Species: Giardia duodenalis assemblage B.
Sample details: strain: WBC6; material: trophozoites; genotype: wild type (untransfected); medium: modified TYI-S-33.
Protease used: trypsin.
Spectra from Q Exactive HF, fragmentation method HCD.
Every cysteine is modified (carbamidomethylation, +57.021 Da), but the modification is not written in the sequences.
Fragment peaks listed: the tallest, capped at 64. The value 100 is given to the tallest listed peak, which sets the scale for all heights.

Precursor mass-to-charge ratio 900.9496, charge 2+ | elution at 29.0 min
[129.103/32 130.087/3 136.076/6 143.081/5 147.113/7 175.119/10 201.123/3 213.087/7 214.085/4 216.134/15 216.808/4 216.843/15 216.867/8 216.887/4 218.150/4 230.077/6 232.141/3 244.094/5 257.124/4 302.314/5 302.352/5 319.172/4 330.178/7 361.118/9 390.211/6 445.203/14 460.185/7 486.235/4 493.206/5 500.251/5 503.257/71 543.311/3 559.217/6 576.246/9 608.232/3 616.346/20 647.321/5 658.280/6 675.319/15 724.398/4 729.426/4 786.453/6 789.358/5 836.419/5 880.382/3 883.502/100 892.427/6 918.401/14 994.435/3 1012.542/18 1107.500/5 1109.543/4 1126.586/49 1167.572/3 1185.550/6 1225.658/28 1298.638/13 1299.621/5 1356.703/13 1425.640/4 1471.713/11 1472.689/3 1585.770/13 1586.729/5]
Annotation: {"175.12": "y1 +R", "232.14": "y2 +G", "319.17": "y3 +S", "503.26": "y5 +PS", "616.35": "y6 +L", "729.43": "y7 +L", "786.45": "y8 +G", "883.50": "y9 +P", "1012.54": "y10 +E", "1126.59": "y11 +N", "1225.66": "y12 +V", "1356.70": "y13 +M", "1471.71": "y14 +D", "1585.77": "y15 +N", "216.13": "b2 +SK", "330.18": "b3 +N", "445.20": "b4 +D", "576.25": "b5 +M", "675.32": "b6 +V", "789.36": "b7 +N", "918.40": "b8 +E", "1185.55": "b11 +PGL", "1298.64": "b12 +L", "486.24": "y5-NH3", "559.22": "b5-NH3", "658.28": "b6-NH3", "647.32": "a6", "892.43": "precursor-NH3++", "230.08": "int. ND", "244.09": "int. NE", "361.12": "int. NDM", "460.19": "int. NDMV"}
Proposed peptides:
  SKNDMVNEPGLLPSSGR (prob. 99%)
Molecular formula: C74H125N23O27S
Precursor error: +0.6 ppm
Explained intensity: 73%
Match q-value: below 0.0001
Residues the ladder does not order: S1-K2, P13-S14